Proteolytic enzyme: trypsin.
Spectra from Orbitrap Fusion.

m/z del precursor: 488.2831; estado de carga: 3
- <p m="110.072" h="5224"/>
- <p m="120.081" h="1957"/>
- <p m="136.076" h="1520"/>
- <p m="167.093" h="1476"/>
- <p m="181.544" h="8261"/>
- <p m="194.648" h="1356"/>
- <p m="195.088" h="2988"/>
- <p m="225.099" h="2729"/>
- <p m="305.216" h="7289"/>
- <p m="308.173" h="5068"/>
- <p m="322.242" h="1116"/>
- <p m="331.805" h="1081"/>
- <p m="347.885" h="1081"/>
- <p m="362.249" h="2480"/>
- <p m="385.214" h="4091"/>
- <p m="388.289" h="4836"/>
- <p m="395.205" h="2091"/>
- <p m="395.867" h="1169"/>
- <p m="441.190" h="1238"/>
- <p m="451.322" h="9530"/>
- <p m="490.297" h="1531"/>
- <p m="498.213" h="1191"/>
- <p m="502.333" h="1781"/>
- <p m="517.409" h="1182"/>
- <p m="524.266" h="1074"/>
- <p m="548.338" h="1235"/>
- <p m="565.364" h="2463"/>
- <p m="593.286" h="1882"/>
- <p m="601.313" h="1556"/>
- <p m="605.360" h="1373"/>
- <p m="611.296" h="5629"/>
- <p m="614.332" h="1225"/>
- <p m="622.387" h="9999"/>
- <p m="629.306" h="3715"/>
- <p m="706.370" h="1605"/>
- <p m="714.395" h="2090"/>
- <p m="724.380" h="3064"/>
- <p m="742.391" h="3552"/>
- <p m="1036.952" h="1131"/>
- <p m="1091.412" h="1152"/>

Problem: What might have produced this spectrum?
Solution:
- LGHSFSLVGNK(tmtpro) (0.99)

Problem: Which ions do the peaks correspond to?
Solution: 451.322: y1+, 565.364: y2+, 622.387: y3+, 308.173: b3+, 395.205: b4+, 629.306: b6+, 742.391: b7+, 548.338: y2-NH3+, 605.360: y3-NH3+, 524.266: b5-H2O+, 611.296: b6-H2O+, 724.380: b7-H2O+, 601.313: a6+, 714.395: a7+, 167.093: internal GH-CO, 195.088: internal GH, 225.099: internal HS, 110.072: imm H, 120.081: imm F, 305.216: intact tag

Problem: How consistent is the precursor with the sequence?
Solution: Since the calculated m/z is 488.2828, the error works out to +0.7 ppm.

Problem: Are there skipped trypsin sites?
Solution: None.

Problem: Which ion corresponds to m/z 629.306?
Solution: Peak m/z 629.306 -> b6+: the first 6 residues (LGHSFS), charge 1+.